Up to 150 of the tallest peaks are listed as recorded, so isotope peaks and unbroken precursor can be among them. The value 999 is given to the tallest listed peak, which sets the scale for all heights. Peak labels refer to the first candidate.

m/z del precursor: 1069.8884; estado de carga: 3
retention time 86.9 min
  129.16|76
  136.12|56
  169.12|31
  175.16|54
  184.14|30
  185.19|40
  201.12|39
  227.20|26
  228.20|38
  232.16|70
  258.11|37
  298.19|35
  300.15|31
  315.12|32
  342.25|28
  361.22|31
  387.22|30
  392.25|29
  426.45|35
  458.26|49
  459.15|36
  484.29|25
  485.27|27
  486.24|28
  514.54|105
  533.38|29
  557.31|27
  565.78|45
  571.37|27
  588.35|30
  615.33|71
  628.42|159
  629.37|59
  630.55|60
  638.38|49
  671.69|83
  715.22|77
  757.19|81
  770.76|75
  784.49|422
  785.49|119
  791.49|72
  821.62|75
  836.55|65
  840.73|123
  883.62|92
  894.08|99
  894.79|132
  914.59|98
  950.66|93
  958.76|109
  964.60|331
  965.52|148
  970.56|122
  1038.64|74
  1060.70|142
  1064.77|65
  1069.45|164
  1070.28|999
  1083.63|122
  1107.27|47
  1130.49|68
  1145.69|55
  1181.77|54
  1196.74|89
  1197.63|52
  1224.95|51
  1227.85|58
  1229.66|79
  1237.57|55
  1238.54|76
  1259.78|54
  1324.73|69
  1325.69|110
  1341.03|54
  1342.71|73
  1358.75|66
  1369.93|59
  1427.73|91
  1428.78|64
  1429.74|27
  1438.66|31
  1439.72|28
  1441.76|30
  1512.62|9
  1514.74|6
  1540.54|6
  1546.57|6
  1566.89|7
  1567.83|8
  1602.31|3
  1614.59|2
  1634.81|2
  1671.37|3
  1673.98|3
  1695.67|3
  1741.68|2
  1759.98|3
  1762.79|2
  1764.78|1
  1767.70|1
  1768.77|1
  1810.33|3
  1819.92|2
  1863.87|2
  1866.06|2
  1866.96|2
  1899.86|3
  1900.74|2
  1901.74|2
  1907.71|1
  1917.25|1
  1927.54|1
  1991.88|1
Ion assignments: 533.38 is y_4 | 784.49 is y_7 +PPG | 883.62 is y_8 +V | 970.56 is y_9 +S | 1083.63 is y_10 +L | 1196.74 is y_11 +L | 1566.89 is y_15 | 1866.06 is y_18 +VAE | 1369.93 is y_26++ | 228.20 is b_2 +NL | 342.25 is b_3 +N | 1130.49 is b_10 | 565.78 is b_10++ | 1229.66 is b_11 +V | 615.33 is b_11++ | 1342.71 is b_12 +I | 1441.76 is b_13 +V | 757.19 is b_14++ +A | 821.62 is b_15++ +E | 914.59 is b_17++ +GE | 129.16 is y_1-H2O | 387.22 is y_3-NH3 | 1324.73 is b_12-H2O | 1325.69 is b_12-NH3 | 136.12 is immonium Y | 785.49 is y_7 13C | 1197.63 is y_11 13C | 1567.83 is y_15 13C | 1866.96 is y_18 13C
Peptide matches:
* NLNQHSGSYEVIVAEGEALLLSVPPGEEKK (confidence 98%)
PTMs: none
Molecular formula: C141H227N37O48
Monoisotopic mass: 3206.6459 Da
Mass error: -0.8 ppm
Bonds covered: 16 of 29
Taxon: Mus musculus
Precursor neutral mass: 3206.643 Da
Order not fixed by the main ion series: N1-L2, H5-E10, G16-E17, A18-L19, P24-G26, E27-K30

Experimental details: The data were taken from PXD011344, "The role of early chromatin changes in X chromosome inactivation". Species of origin: Mus musculus. Recorded for this sample: strain: TX1072 female embryonic stem cell line or derived clone; material: embryonic stem cell nuclear extract; extract: anti-FLAG immunoprecipitation, on-bead digest. Enzymatic digestion was performed using trypsin. Instrument: Orbitrap Fusion, HCD. Fragment tolerance: 0.5 m/z.